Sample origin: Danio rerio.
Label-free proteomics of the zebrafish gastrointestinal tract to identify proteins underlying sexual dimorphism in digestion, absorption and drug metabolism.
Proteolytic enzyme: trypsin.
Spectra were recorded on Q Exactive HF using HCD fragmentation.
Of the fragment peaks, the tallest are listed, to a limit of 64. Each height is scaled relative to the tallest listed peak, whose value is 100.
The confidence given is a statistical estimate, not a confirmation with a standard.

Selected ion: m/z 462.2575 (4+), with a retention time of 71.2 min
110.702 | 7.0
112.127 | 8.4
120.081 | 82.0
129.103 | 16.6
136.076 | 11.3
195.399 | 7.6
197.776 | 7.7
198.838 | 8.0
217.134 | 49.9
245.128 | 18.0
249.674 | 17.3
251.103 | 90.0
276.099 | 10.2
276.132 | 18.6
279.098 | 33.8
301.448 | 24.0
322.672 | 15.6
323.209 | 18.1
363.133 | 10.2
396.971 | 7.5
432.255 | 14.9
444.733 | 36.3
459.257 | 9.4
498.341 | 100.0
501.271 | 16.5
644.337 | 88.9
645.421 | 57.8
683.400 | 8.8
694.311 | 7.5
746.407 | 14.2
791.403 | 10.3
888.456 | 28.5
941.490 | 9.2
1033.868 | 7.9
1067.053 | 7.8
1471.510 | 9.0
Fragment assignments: 432.255: y3 +KER; 644.337: y5 +PD; 322.672: y5++; 791.403: y6 +F; 888.456: y7 +P; 444.733: y7++; 501.271: y8++ +I; 746.407: b6; 120.081: imm. F
ID: LKDLFEVIPFPDKER (high)
Modified residues: none; Chemical formula: C87H136N20O24; Mass error: -1.5 ppm; Backbone bonds with an ion: 6 of 14; Neutral mass: 1845.001 Da